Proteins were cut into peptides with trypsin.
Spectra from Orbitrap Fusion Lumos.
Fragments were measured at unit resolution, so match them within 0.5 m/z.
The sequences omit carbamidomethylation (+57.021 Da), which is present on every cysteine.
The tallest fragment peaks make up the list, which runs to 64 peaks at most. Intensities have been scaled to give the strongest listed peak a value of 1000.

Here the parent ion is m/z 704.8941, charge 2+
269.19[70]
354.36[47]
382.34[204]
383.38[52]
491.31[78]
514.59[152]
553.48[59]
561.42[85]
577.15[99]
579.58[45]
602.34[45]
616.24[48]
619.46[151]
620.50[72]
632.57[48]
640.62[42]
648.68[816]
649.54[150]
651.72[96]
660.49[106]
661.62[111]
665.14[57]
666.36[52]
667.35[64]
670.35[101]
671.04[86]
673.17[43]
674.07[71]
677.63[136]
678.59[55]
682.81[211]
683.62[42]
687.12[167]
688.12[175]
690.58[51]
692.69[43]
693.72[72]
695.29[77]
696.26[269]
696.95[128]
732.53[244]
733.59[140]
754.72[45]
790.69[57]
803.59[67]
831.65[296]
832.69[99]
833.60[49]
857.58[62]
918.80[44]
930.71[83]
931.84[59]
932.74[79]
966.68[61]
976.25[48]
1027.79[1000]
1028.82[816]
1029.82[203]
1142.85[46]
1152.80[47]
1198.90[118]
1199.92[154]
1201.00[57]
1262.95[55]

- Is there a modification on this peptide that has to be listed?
  Negative.

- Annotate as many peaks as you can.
  491.31 = y5; 619.46 = y6 +Q; 732.53 = y7 +I; 831.65 = y8 +V; 930.71 = y9 +V; 1027.79 = y10 +P; 514.59 = y10++; 1198.90 = y12 +GN; 648.68 = y13++ +P; 382.34 = b4; 677.63 = b7 +PVV; 790.69 = b8 +I; 918.80 = b9 +Q; 1262.95 = b13; 561.42 = b6-NH3; 660.49 = b7-NH3; 354.36 = a4; 696.26 = p-H2O++; 383.38 = b4 iso1; 620.50 = y6 iso1; 678.59 = b7 iso1; 733.59 = y7 iso1; 832.69 = y8 iso1; 931.84 = y9 iso1; 1028.82 = y10 iso1

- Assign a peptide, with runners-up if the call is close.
  1) LPGNPVVIQATGDK (very strong)